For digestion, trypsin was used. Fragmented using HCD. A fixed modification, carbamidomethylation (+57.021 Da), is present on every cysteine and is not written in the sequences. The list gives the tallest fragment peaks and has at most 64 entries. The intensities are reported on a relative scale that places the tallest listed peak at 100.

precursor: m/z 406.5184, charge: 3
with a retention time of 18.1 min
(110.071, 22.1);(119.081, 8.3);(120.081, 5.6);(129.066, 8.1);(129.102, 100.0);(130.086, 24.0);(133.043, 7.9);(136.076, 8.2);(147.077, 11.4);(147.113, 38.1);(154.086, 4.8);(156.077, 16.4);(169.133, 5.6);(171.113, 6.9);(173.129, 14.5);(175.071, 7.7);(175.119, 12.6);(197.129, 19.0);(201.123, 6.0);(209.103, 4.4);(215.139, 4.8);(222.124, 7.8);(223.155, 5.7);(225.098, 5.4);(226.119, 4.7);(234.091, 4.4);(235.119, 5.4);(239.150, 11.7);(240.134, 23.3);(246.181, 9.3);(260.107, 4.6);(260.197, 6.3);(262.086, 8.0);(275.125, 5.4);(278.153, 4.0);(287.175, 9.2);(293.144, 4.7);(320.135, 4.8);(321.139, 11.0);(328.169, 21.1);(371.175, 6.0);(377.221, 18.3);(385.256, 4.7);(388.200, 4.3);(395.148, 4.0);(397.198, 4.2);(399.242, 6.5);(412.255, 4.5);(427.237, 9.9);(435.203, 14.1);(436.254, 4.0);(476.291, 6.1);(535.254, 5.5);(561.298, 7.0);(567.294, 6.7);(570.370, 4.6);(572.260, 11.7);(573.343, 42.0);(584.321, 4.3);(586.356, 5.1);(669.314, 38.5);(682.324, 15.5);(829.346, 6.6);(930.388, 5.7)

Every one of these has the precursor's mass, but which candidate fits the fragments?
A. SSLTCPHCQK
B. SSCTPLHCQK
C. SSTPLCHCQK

SSLTCPHCQK, listed as A. For the b and y ions, the match counts are 7 for A, 4 for B and 4 for C.

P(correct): 0.99
Identified fragments: 147.113: y1 +K; 435.203: y3 +CQ; 572.260: y4 +H; 669.314: y5 +P; 829.346: y6 +C; 930.388: y7 +T; 175.071: b2 +SS; 129.102: y1-H2O; 130.086: y1-NH3; 147.077: a2; 395.148: internal CPH; 110.071: imm(H); 133.043: imm(C(cam))